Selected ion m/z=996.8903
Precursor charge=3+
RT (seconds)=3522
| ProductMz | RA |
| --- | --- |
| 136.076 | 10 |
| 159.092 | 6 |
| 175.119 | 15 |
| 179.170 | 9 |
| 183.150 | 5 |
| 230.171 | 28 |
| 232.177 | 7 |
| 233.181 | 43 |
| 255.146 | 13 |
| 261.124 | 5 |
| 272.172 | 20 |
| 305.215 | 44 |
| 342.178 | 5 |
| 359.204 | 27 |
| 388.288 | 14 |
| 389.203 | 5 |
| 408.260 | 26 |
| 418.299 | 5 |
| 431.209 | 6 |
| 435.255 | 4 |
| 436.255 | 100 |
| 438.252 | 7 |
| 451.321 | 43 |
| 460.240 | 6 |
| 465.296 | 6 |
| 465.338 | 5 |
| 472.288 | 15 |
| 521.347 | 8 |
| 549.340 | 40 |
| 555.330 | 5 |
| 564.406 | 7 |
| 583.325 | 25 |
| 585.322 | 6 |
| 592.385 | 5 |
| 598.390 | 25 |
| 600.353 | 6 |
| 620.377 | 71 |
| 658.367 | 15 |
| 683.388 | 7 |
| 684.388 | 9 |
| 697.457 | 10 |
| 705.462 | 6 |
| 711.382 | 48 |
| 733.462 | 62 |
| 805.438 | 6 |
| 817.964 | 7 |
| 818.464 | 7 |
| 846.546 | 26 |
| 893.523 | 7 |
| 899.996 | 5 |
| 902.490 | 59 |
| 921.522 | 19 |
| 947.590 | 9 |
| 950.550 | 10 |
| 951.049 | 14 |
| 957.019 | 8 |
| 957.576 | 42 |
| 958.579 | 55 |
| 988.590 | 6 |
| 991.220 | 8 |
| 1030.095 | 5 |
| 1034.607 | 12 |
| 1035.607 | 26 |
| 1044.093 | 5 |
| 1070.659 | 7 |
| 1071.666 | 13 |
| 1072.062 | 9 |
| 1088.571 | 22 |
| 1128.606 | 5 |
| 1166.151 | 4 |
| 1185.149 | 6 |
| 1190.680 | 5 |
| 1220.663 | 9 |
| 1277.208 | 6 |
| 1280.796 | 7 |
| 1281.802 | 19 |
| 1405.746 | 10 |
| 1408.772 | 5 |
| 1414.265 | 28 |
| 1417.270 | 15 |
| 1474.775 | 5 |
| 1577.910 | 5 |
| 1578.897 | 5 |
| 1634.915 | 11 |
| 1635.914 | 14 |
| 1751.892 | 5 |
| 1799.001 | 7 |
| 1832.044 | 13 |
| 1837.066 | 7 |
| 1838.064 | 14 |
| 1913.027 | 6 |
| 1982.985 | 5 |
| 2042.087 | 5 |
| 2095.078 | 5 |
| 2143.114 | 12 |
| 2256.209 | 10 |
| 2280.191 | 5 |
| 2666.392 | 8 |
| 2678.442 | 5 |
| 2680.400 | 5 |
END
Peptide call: [TMTpro]-MIAILTENYGGK[TMTpro]WPFWLSPR via the M+1 peak
Confidence: doubtful
Close rivals: [TMTpro]-MIAILTEN[Deamidated]YGGK[TMTpro]WPFWLSPR (doubtful)
Precursor neutral mass: 2987.649 Da (M+1 peak)
Identified fragments, assuming the first: 436.255 b1, 620.377 b3, 733.462 b4, 902.490 y7, 305.215 whole tag, 549.340 b2, 359.204 y3, 408.260 a1, 846.546 b5, 1088.571 y8, 272.172 y2, 175.119 y1, 472.288 y4, 658.367 y5, 1635.914 y11 13C, 951.049 b12++ 13C, 255.146 y2-NH3, 1634.915 y11, 136.076 imm(Y), 950.550 b12++, 947.590 b6, 521.347 a2, 818.464 y11++ 13C, 817.964 y11++, 805.438 y6, 431.209 int WPF, 159.092 imm(W), 705.462 a4, 1190.680 b8, 342.178 y3-NH3, 592.385 a3

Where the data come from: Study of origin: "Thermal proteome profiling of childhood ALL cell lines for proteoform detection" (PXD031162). Source species: Homo sapiens. Experimental condition: material: cells; health: childhood B cell precursor acute lymphoblastic leukemia; extract: soluble protein after heat treatment; fraction: 56. The digest was prepared with trypsin. These are HCD spectra acquired on Q Exactive HF.